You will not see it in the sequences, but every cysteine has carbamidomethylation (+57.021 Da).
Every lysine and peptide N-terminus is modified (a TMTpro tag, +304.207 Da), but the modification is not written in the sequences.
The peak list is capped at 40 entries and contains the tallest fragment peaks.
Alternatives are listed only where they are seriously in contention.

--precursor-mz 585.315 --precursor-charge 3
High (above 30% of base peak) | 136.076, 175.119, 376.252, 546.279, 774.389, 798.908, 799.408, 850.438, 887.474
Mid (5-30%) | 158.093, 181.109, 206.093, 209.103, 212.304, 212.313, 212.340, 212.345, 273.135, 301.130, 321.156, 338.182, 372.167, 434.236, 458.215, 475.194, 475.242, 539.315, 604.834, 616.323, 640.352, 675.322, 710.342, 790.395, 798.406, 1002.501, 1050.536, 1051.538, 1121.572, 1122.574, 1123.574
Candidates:
#1 AYGRDIVEAHYR (99%)
Monoisotopic mass: 1752.9232 Da
Share of listed intensity explained: 62%
Bond coverage: 10 of 11
Observed mass: 1752.923 Da
Peak annotations:
136.076	imm Y
158.093	y1-17
175.119	y1
181.109	internal AH-28
209.103	internal AH
273.135	internal HY-28
301.130	internal HY
321.156	y2-17
338.182	y2
372.167	internal AHY
376.252	b1
434.236	b5^2
458.215	y3-17
475.242	y3
539.315	b2
546.279	y4
604.834	b8^2
640.352	b9^2
675.322	y5
774.389	y6
850.438	b5-17
887.474	y7
1002.501	y8

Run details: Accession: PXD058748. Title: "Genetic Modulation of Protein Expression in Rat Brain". The specimen is from Rattus norvegicus. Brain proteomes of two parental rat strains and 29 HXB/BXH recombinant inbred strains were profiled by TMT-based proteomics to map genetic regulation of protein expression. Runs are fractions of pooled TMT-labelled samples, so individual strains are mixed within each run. The sample: material: whole brain. The protein sample was treated with trypsin for digestion. Acquisition details: instrument Orbitrap Fusion, fragmentation HCD.